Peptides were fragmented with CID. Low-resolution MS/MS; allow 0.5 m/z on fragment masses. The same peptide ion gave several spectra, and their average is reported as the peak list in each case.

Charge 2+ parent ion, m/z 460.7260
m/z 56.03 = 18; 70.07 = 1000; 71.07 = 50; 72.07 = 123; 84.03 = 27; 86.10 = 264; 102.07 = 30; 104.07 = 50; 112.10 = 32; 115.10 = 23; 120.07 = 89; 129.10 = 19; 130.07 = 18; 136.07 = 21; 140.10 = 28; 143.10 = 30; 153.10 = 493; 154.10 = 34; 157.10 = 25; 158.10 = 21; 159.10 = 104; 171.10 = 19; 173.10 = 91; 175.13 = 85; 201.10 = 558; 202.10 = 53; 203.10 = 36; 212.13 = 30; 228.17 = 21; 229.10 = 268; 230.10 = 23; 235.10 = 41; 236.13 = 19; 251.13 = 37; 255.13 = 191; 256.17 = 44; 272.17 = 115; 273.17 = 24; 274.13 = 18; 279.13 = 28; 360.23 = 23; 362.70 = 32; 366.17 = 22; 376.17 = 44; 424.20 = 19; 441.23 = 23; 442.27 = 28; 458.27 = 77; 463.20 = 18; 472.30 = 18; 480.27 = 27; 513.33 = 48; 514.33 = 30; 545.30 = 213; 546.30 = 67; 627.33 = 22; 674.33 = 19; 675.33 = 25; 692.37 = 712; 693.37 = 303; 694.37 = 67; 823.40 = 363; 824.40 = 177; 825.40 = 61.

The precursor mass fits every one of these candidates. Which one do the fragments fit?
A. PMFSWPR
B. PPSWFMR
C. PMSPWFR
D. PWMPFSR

Answer: A
Counting the matched b and y ions gives 9 for A, 2 for B, 4 for C and 2 for D.

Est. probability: 0.99
Annotated peaks: 104.07 is M immonium; 120.07 is F immonium; 157.10 is y1-H2O; 159.10 is W immonium; 175.13 is y1; 201.10 is a2; 229.10 is b2; 255.13 is y2-NH3; 272.17 is y2; 376.17 is b3; 441.23 is y3-NH3; 458.27 is y3; 463.20 is b4; 545.30 is y4; 546.30 is y4 13C; 674.33 is y5-H2O; 675.33 is y5-NH3; 692.37 is y5; 693.37 is y5 13C; 823.40 is y6; 824.40 is y6 13C